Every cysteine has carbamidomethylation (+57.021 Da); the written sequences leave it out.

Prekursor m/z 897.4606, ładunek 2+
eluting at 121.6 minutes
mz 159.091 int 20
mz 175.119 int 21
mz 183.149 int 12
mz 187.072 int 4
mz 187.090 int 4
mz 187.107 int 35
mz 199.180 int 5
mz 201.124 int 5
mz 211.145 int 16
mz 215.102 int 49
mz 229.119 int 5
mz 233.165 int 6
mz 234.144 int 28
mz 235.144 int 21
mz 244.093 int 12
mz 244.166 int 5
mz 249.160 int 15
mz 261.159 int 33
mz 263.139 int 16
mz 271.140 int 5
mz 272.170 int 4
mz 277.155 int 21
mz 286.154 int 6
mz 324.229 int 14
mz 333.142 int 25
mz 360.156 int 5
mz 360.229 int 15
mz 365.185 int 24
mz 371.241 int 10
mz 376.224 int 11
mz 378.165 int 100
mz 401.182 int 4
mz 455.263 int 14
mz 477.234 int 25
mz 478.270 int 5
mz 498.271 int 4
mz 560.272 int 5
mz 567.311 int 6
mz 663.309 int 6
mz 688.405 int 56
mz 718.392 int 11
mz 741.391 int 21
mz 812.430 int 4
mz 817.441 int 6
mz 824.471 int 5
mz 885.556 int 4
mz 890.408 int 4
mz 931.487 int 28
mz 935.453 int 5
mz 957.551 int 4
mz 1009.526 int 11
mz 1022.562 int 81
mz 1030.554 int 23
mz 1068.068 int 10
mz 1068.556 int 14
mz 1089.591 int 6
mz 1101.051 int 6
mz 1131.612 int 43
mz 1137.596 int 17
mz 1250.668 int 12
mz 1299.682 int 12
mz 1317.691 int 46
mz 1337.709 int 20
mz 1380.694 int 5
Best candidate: DVYVWTVNEPLLMSK (99%)
Modifications: none; Elemental formula: C83H128N18O24S; Monoisotopic mass: 1792.9070 Da; Explained intensity: 57%; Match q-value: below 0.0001; From protein: Glycerophosphoryl diester phosphodiesterase family protein (SPO0301, Q5LX79)
Peak identities: 234.14: y2 +SK, 365.19: y3 +M, 478.27: y4 +L, 688.41: y6 +PL, 817.44: y7 +E, 931.49: y8 +N, 1030.55: y9 +V, 1131.61: y10 +T, 1317.69: y11 +W, 215.10: b2 +DV, 378.17: b3 +Y, 477.23: b4 +V, 663.31: b5 +W, 1299.68: y11-H2O, 360.16: b3-H2O, 187.11: a2, 183.15: PL-CO internal, 201.12: TV internal, 211.15: PL internal, 235.14: VY-CO internal, 244.09: NE internal, 263.14: VY internal, 286.15: VW internal, 324.23: PLL internal, 159.09: W immonium

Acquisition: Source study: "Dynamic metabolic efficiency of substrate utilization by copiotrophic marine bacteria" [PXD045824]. The study's record names Alteromonas macleodii and Ruegeria pomeroyi DSS-3. Sample details: strain: DSS-3; material: cells; medium: acetate. Proteins were cut into peptides with trypsin. Acquisition was done on Orbitrap Fusion.